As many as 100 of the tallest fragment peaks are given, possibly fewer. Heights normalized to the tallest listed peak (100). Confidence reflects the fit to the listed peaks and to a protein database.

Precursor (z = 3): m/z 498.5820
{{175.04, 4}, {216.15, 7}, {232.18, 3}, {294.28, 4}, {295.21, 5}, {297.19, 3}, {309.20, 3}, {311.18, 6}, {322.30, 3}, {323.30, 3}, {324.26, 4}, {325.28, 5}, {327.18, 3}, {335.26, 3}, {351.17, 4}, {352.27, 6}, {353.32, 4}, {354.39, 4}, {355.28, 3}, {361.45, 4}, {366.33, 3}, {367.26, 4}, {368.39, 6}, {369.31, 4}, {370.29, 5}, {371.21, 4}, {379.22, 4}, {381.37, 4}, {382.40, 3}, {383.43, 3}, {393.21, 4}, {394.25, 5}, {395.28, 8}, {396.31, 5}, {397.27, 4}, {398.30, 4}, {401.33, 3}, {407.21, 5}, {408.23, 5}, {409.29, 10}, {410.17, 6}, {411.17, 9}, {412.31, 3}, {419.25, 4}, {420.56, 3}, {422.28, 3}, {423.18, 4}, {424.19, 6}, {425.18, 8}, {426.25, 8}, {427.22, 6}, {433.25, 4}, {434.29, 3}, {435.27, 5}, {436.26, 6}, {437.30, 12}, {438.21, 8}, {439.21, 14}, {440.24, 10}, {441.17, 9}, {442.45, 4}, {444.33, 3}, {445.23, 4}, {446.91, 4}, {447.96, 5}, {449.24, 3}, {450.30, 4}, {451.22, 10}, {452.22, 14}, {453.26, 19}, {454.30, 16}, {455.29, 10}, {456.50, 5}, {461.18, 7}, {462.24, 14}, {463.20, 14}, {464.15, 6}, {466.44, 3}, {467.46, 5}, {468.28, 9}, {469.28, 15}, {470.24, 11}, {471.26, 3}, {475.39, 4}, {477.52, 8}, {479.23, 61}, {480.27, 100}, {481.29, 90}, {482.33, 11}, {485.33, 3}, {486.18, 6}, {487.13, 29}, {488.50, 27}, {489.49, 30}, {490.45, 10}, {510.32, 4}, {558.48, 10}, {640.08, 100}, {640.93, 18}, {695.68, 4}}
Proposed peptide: GEFEAGISKNGQTR
P(correct): 0.40
Competing matches: none of these (confidence 0.60)
Peak labels:
y1 175.04
b9-H2O^2 451.22
y8^2 452.22
y4 461.18

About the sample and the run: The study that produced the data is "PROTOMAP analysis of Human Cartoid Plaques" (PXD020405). Taxon: Homo sapiens. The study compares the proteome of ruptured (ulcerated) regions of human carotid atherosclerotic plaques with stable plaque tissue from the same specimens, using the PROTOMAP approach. Protein digestion was performed with trypsin. Fragmentation was carried out by CID. The fragment scans are low resolution (about ±0.5 m/z).